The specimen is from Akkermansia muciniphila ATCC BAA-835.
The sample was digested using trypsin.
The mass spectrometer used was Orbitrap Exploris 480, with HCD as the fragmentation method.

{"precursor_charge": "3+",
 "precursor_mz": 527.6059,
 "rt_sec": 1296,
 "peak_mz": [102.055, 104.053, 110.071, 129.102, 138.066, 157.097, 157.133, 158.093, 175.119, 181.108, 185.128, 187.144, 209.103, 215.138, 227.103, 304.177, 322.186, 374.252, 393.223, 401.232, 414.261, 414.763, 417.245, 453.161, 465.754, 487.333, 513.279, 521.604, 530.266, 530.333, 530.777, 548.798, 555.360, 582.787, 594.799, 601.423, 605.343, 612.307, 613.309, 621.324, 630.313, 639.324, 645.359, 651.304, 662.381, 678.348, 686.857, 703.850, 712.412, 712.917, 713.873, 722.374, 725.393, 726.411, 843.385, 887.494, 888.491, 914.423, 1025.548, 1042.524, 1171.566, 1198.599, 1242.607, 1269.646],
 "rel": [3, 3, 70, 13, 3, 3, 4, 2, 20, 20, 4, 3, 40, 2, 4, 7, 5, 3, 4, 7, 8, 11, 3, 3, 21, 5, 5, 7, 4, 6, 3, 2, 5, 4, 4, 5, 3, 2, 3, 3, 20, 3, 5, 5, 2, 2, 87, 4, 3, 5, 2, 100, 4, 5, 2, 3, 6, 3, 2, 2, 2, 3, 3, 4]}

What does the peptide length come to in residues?
The peptide has 13 residues.

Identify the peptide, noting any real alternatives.
* HALAEEERDLLER - near certain, 99%

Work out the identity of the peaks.
722.374 (y_12^2), 686.857 (y_11^2), 110.071 (H immonium), 209.103 (b_2), 465.754 (y_7^2), 181.108 (a_2), 175.119 (y_1), 630.313 (y_10^2), 521.604 (prec-H2O^3), 401.232 (y_6^2), 304.177 (b_3-H2O), 530.333 (y_4), 322.186 (b_3), 645.359 (y_5), 651.304 (b_6), 594.799 (y_9^2), 393.223 (b_4), 582.787 (b_10^2), 703.850 (b_12^2), 530.266 (y_8^2), 185.128 (int. AL), 157.133 (int. AL-CO), 1242.607 (y_10-NH3), 102.055 (E immonium), 417.245 (y_3), 639.324 (b_11^2), 713.873 (y_12-NH3^2), 1171.566 (y_9-NH3), 1042.524 (y_8-NH3), 158.093 (y_1-NH3), 678.348 (y_11-NH3^2)

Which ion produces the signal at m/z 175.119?
m/z 175.119 represents y_1, namely the last residue (R), charge 1+.

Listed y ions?
y1, y3, y4, y5, y6, y7, y8, y9, y10, y11 and y12.

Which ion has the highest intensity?
m/z 722.374 is labelled y_12^2, which refers to the last 12 residues (ALAEEERDLLER), charge 2+.